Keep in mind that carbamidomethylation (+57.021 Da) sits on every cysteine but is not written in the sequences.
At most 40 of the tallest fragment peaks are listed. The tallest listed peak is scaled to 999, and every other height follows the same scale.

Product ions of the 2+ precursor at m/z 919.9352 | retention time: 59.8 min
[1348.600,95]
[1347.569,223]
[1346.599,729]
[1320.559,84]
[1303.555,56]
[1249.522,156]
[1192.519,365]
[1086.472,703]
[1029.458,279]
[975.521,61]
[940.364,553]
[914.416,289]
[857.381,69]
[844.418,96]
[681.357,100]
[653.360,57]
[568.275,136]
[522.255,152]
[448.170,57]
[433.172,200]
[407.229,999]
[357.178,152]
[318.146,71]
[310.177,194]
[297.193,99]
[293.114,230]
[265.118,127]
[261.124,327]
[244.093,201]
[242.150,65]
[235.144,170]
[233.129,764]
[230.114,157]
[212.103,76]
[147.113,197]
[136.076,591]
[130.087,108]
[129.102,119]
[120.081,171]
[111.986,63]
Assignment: EYLLQYTAAYGDFER
Confidence: 0.90
PTMs: none; Chemical formula: C85H119N19O27; Theoretical neutral mass: 1837.8523 Da; Precursor mass error: +1.9 ppm; Intensity explained: 21%; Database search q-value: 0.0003; Source protein: Ferrous iron transport protein B (feoB, S5ZS37); Protein positions: 725-739; Observed mass: 1837.856 Da
Annotated peaks: 857.381: y(7), 1029.458: y(9), 1192.519: y(10), 1320.559: y(11), 293.114: b(2), 1303.555: y(11)-NH3, 265.118: a(2), 120.081: Imm-F, 136.076: Imm-Y

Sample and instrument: Sample details: organism: Treponema pedis; material: cell pellet. Digest: trypsin. What were the spectra measured on? Q Exactive.